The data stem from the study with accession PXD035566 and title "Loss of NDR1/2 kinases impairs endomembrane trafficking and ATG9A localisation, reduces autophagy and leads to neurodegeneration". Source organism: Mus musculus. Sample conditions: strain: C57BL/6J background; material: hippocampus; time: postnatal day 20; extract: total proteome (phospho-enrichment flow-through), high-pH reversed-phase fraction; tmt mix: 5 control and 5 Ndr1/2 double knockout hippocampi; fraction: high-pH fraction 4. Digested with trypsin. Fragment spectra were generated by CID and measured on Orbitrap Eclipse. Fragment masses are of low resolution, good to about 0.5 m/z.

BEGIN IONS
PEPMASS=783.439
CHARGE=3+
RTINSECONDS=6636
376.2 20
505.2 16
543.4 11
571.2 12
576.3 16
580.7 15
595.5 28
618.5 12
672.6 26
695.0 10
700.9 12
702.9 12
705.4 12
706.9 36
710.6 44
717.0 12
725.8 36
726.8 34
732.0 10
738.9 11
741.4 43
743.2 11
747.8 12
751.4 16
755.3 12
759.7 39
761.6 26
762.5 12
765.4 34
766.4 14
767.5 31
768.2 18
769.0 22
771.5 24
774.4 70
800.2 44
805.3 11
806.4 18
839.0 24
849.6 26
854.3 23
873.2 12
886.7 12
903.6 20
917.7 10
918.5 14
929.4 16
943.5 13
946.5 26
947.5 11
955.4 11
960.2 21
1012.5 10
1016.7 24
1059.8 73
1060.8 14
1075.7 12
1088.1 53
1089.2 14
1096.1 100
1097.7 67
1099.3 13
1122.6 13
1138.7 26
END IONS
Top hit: [+229.1629]-SLLEQETENLRTEISK[+229.1629]
Confidence: almost certain, 99%
Mods: a TMT 6/10/11-plex tag on the N-terminus and a TMT 6/10/11-plex tag on K16
Molecular formula: C95[13C]8H176N24[15N]2O35
Theoretical neutral mass: 2347.3000 Da
Bonds covered: 12 of 15
Protein match: RB1-inducible coiled-coil protein 1 (Rb1cc1, Q9ESK9)
Location: 1087-1102
Order not fixed by the main ion series: Q5-E6, T7-E8, L10-R11
Peak assignments:
m/z 710.6: y10 2+
m/z 595.5: y8 2+
m/z 672.6: b4
m/z 839.0: y12 2+
m/z 1016.7: y15 2+
m/z 960.2: y14 2+
m/z 903.6: y13 2+
m/z 376.2: y1
m/z 806.4: y5
m/z 929.4: b6
m/z 576.3: y3
m/z 580.7: b8 2+
m/z 943.5: b14 2+
m/z 1075.7: y7
m/z 705.4: y4
m/z 543.4: b3